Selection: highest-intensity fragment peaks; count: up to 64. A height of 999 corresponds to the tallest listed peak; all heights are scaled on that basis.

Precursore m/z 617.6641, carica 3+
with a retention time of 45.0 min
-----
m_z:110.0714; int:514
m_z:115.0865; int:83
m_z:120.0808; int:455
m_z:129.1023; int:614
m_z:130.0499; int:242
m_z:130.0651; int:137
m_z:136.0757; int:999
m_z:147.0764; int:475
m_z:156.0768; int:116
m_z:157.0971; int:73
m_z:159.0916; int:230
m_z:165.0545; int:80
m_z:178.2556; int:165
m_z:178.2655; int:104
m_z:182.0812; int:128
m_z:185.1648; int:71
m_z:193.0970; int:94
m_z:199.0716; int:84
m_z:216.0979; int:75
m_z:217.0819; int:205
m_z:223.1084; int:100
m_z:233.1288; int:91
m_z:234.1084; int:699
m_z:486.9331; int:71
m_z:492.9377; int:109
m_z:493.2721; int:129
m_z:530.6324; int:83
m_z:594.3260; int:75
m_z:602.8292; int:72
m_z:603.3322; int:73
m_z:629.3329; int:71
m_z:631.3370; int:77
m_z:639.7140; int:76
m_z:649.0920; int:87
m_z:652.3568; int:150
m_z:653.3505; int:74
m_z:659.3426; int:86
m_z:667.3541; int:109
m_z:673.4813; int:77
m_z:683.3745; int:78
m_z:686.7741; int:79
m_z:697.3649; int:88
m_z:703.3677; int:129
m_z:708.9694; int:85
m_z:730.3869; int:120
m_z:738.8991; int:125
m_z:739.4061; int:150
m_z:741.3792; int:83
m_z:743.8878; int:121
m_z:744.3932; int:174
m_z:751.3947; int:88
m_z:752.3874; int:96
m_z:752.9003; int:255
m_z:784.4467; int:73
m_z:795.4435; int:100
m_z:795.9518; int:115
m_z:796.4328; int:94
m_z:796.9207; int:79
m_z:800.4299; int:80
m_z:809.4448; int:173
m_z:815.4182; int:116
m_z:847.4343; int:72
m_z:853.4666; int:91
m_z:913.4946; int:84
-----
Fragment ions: 147.0764 (y1), 234.1084 (y2), 784.4467 (b6), 913.4946 (b7), 602.8292 (b9(2+)), 703.3677 (b11(2+)), 752.9003 (b12(2+)), 809.4448 (b13(2+)), 130.0499 (y1-NH3), 216.0979 (y2-H2O), 217.0819 (y2-NH3), 629.3329 (y6-H2O), 738.8991 (y12-H2O(2+)), 743.8878 (b12-H2O(2+)), 744.3932 (b12-NH3(2+)), 800.4299 (b13-H2O(2+)), 136.0757 (imm. Y), 159.0916 (imm. W), 603.3322 (b9(2+) 13C), 739.4061 (y12-H2O(2+) 13C)
ID: EARKLWEYKNSVISQ
Match probability: 98%
Not ruled out: n/a
PTMs: none
Chemical formula: C83H131N23O25
Intensity explained: 45%
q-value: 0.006
Neutral mass: 1849.970 Da
Residues the ladder does not order: E1-W6, Y8-K9, N10-S11

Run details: Species sampled: Homo sapiens. Conditions of this sample: material: brain tumor tissue; clinical group: medulloblastoma; extract: HLA class II immunoprecipitation (Tü39 and L243). The workflow contained no protease digestion step. Spectra were recorded on Orbitrap Fusion Lumos using HCD fragmentation.